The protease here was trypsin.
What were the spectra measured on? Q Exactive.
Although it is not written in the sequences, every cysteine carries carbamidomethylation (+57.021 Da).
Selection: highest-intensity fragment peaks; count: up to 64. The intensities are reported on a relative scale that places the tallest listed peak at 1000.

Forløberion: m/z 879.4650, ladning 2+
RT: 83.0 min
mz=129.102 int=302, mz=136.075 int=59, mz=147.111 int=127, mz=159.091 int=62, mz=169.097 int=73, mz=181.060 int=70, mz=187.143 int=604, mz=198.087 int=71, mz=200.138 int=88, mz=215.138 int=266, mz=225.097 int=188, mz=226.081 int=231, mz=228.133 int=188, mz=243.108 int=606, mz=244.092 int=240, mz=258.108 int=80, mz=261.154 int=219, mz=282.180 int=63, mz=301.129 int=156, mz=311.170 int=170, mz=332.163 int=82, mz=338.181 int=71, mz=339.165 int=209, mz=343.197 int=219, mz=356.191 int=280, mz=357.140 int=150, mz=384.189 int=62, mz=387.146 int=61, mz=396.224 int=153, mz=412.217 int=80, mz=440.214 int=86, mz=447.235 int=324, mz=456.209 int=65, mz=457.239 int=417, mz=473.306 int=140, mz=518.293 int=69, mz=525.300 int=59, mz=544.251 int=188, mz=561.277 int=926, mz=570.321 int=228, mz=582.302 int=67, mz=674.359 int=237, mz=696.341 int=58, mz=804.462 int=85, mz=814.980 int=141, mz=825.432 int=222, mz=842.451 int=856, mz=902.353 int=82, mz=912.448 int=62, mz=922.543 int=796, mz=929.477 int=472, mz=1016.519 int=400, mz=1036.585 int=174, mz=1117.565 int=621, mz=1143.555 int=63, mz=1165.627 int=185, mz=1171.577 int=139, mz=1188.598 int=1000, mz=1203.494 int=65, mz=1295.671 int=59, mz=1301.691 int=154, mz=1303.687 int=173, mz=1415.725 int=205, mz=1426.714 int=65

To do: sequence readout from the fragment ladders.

Precursor m/z 879.4650, charge 2+, neutral mass 1756.915 Da.

Take water plus a proton (19.018) as the start and read the y series from the C-terminus:
y1 147.111: +128.093 = K
y2 261.154: +114.043 = N
y3 447.235: +186.081 = W
y4 561.277: +114.042 = N
y5 674.359: +113.082 = L/I
y7 842.451: +168.092 = possibly A + P
y8 929.477: +87.026 = S
y9 1016.519: +87.042 = S
y10 1117.565: +101.046 = T
y11 1188.598: +71.033 = A
y12 1301.691: +113.093 = L/I
y13 1415.725: +114.034 = N
Intact peptide (MH+) less the final y ion: 342.20 = possibly R + W

b series, N-terminal end first, starting from the mass of a proton (1.007):
b2 215.138: +214.131 = possibly L/I + T
b3 343.197: +128.059 = Q
b4 457.239: +114.042 = N
b5 570.321: +113.082 = L/I

Combined: (214.131 Da)QNLATSS(168.092 Da)LNWNK. These steps give only the mass of each gap. Any L could be I.

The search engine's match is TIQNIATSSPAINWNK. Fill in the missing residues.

The gap of 214.131 is TI, calculated 214.132.
The gap of 168.092 is PA, calculated 168.090.
Peptide mass: 1756.911 Da (calculated).

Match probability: 99%
Ions assigned: 1188.60 -> y11; 561.28 -> y4; 842.45 -> y7; 1117.57 -> y10; 243.11 -> int QN; 187.14 -> a2; 929.48 -> y8; 457.24 -> b4; 1016.52 -> y9; 447.24 -> y3; 129.10 -> y1-H2O; 356.19 -> int IQN; 215.14 -> b2; 674.36 -> y5; 570.32 -> b5; 825.43 -> y7-NH3; 343.20 -> b3; 261.15 -> y2; 1415.73 -> y13; 228.13 -> int NI; 544.25 -> y4-NH3; 301.13 -> int NW; 1301.69 -> y12; 396.22 -> int PAIN; 1171.58 -> y11-NH3; 147.11 -> y1; 200.14 -> int NI-CO; 440.21 -> b4-NH3; 169.10 -> int PA; 582.30 -> int PAINW; 282.18 -> int PAI; 912.45 -> y8-NH3; 159.09 -> imm W; 696.34 -> int PAINWN
Probably co-isolated: ALM[Oxidation]MEENPPLNVVQR (2+), giving 332.16 -> b3; 922.54 -> y8; 1036.59 -> y9; 1165.63 -> y10